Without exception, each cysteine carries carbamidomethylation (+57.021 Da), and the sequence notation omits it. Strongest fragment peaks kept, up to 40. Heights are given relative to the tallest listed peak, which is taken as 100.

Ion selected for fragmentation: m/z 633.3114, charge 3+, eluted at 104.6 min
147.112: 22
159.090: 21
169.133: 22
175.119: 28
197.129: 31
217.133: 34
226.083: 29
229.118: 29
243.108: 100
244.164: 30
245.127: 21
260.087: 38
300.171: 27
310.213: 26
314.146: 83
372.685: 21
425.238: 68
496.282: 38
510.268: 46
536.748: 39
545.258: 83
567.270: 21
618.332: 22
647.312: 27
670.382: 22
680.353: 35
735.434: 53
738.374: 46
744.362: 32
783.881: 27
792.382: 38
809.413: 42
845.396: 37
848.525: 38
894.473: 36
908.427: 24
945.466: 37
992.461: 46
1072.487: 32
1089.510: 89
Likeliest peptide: NQAPVLDAPFANHLGNGY, probable
Mods: none
Formula: C85H124N24O26
Calculated mass: 1896.9119 Da
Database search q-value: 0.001
Observed mass: 1896.912 Da
Specificity: one end was not made by the enzyme
Residues the ladder does not order: N1-Q2, L6-D7, A11-Y18
Fragment assignments: PV-CO internal = 169.133, PV internal = 197.129, PF-CO internal = 217.133, b2-NH3+ = 226.083, LD internal = 229.118, b2+ = 243.108, PF internal = 245.127, PVL internal = 310.213, b3+ = 314.146, PVLD internal = 425.238, b5+ = 510.268, y10-NH3++ = 536.748, y10++ = 545.258, PFANH internal = 567.270, PFANHL internal = 680.353, b7+ = 738.374, y14++ = 744.362, y15-H2O++ = 783.881, b8-NH3+ = 792.382, b8+ = 809.413, y8+ = 845.396, y9+ = 992.461, y10-NH3+ = 1072.487, y10+ = 1089.510

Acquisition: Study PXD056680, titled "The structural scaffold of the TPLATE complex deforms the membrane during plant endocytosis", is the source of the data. The sample was prepared from Arabidopsis thaliana. The study determines the structure and flexibility of the plant TPLATE endocytic complex by integrative structural approaches including crosslinking mass spectrometry. The digest was prepared with trypsin.